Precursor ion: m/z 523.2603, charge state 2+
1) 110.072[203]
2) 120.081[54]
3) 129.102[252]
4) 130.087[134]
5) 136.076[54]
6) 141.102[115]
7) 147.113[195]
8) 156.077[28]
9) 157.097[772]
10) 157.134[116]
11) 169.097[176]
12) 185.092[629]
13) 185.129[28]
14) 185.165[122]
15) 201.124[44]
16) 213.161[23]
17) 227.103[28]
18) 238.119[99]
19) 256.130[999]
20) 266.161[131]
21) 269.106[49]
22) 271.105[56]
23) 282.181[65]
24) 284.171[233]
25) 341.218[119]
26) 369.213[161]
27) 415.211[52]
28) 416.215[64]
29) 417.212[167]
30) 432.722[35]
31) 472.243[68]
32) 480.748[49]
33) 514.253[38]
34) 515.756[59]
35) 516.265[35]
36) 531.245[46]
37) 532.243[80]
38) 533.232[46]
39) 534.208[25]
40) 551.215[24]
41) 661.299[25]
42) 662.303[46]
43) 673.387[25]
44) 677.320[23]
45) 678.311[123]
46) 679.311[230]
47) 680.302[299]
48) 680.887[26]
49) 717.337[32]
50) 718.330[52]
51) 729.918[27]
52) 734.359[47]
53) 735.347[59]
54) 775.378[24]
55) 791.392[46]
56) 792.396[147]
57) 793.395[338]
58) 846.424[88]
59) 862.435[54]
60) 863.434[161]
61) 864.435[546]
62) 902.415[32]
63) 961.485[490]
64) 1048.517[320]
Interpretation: SPALFDMHK
ID confidence: near certain
PTMs: none | Formula: C47H72N12O13S | Calculated monoisotopic mass: 1044.5063 Da | Precursor mass error: -0.2 ppm | Cleavages seen: 6 of 8 | Source protein: Glutamate--tRNA ligase (gltX, P22250) | Residues: 312-320 | Protein's organism: Bacillus subtilis | Residues whose order the peaks leave open: S1-P2, F5-D6
Peak assignments:
mz,ion
147.113,y1
284.171,y2
415.211,y3
185.092,b2
256.130,b3
369.213,b4
129.102,y1-18
130.087,y1-17
266.161,y2-18
238.119,b3-18
157.097,a2
341.218,a4
514.253,parent-18^2
141.102,int(PA-28)
157.134,int(AL-28)
169.097,int(PA)
185.129,int(AL)
269.106,int(MH)
282.181,int(PAL)
110.072,imm H
120.081,imm F

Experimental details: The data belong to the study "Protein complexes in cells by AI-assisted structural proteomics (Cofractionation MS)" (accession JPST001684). Sample origin: Bacillus subtilis subsp. subtilis str. 168. Experimental condition: strain: 168. Enzyme used for proteolysis: trypsin. Instrument = Q Exactive.